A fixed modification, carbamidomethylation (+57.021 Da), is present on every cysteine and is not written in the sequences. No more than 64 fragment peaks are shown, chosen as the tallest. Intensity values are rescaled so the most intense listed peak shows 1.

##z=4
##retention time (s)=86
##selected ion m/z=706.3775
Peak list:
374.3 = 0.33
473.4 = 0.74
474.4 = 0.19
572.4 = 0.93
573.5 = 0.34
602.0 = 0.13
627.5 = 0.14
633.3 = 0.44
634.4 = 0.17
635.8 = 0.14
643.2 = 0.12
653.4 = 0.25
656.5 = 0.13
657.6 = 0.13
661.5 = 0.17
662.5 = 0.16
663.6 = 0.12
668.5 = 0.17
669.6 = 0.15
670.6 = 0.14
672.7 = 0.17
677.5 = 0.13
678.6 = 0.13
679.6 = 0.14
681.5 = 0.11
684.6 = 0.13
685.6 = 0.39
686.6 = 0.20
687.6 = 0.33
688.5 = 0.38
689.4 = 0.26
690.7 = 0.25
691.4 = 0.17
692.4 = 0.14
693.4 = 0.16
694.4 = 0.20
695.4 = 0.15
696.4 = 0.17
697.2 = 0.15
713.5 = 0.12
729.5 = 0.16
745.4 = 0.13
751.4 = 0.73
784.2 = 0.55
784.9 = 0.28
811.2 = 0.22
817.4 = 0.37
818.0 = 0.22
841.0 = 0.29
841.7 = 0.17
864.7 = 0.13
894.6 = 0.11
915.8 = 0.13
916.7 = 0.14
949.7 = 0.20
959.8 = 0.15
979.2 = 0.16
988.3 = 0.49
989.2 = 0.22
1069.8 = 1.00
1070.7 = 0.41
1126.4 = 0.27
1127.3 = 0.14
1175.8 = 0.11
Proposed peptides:
1. NPYSIRPWQHVLEPLSGYIVVAQR | probable, 90%
Theoretical neutral mass: 2821.5028 Da; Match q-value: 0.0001; Neutral mass: 2821.481 Da; Order not shown by the fragments: N1-E13, P14-S16, A22-R24
Annotated peaks:
1069.8  b18++
572.4  y5+
473.4  y4+
751.4  b19+++
784.2  b20+++
988.3  b17++
685.6  y6+
573.5  y5+ iso1
374.3  y3+
841.0  y15++ or b22+++
1126.4  b19++
686.6  y6+ iso1
474.4  y4+ iso1
668.5  y6-NH3+
959.8  b16++
602.0  y11++
713.5  b6-H2O+ or b18+++
1175.8  b20++

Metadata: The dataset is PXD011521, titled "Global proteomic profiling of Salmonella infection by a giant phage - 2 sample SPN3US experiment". Proteins were proteolysed with trypsin. Acquisition was done on LTQ Orbitrap Velos. Fragment m/z values are accurate only to about 0.5.